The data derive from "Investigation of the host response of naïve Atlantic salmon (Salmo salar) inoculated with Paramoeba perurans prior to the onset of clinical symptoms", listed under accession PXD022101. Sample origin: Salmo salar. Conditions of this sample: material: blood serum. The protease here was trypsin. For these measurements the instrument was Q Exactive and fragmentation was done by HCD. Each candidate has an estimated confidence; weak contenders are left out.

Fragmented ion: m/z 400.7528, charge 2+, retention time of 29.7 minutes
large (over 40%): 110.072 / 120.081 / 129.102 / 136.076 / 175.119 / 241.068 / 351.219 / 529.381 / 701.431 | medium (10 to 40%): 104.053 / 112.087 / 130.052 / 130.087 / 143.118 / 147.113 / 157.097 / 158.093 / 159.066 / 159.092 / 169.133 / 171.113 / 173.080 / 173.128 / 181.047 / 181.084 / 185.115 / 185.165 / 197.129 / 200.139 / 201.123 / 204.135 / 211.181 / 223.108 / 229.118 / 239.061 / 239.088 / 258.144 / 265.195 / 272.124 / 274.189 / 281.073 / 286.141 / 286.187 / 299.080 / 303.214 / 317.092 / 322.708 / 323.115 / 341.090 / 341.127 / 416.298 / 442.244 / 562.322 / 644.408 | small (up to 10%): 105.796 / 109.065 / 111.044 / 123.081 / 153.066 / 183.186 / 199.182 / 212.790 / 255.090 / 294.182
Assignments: y6 = 701.431 | y1 = 175.119 | a2 = 129.102 | y6++ = 351.219 | y4 = 529.381 | int DI-CO = 201.123 | y3 = 416.298 | b3 = 272.124 | y5 = 644.408 | b2 = 157.097 | y5++ = 322.708 | y1-NH3 = 158.093 | y2 = 303.214 | y4++ = 265.195 | Imm-R-NH3 = 112.087 | int DI = 229.118 | y2-NH3 = 286.187 | int GDI = 286.141
Plausible peptides:
* VGDIIKR (confidence 99%)
PTMs: none | Theoretical neutral mass: 799.4916 Da | Precursor error: -0.7 ppm | Matched intensity: 45% | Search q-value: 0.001 | Measured neutral mass: 799.491 Da | Residues whose order the peaks leave open: none